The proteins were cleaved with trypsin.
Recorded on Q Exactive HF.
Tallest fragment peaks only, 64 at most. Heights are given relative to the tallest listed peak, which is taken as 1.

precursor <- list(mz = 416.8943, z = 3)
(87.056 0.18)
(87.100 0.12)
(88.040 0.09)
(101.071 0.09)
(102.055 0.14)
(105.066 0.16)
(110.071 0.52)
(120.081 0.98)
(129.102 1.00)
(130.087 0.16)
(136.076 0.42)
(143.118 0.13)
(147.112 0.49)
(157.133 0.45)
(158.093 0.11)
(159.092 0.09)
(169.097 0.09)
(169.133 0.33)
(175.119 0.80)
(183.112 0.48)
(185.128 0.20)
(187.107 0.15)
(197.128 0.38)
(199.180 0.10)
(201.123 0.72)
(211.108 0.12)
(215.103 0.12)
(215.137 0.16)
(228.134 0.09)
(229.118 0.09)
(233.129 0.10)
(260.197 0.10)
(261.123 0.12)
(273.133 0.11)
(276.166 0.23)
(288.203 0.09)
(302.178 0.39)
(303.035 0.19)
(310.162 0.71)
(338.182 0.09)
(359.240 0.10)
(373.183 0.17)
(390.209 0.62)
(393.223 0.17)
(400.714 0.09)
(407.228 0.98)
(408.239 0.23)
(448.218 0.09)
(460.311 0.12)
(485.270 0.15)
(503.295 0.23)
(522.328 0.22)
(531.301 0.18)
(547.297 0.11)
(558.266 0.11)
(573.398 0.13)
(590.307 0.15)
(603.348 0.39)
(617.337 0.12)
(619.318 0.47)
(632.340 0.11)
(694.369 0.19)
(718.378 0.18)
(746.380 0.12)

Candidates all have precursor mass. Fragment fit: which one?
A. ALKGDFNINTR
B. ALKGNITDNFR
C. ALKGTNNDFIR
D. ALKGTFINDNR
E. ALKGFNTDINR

Option A: ALKGDFNINTR.

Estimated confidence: high, 99%
Fragment assignments: y1 = 175.119, y2 = 276.166, y3 = 390.209, y4 = 503.295, y5 = 617.337, b2 = 185.128, b5 = 485.270, b6 = 632.340, b7 = 746.380, y1-NH3 = 158.093, y3-NH3 = 373.183, a2 = 157.133, int(KGDF) = 448.218, imm N = 87.056, imm D = 88.040, imm F = 120.081